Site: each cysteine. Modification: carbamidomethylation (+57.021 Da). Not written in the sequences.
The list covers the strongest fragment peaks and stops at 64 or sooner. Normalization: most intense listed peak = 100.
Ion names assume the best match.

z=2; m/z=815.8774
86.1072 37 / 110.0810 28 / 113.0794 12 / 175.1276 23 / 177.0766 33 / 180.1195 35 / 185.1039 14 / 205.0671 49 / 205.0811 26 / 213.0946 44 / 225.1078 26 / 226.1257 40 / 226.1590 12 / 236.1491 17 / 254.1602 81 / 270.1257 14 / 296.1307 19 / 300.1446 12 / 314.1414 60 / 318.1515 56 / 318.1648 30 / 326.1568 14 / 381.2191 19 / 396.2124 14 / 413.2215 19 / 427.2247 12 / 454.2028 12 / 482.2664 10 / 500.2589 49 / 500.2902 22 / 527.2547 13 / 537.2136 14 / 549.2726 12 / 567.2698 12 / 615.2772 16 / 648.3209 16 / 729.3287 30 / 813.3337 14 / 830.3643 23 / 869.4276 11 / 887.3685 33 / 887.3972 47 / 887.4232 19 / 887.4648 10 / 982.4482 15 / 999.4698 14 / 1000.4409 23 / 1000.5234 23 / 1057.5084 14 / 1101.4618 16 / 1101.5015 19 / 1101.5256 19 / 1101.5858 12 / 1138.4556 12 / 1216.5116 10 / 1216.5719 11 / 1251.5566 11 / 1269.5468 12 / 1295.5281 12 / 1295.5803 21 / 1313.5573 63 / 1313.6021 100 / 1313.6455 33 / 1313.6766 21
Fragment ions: 413.22 y(3)+ | 500.26 y(4)+ | 615.28 y(5)+ | 729.33 y(7)+ | 830.36 y(8)+ | 887.40 y(9)+ | 1101.53 y(11)+ | 1216.57 y(12)+ | 1313.60 y(13)+ | 205.07 b(2)+ | 318.15 b(3)+ | 813.33 y(8)-NH3+ | 1295.58 y(13)-H2O+
Putative peptide: M[+15.9949]GLPDTLGTGGDSHTR (confidence 99%)
Mods: oxidation on M1
Intensity explained: 29%
Protein match: Aconitate hydratase B (acnB, P56418)
Species: Helicobacter pylori
Observed mass: 1629.740 Da

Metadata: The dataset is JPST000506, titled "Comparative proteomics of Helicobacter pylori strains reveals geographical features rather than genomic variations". Recorded for this sample: organism: Helicobacter pylori. Digestion of the proteins employed trypsin.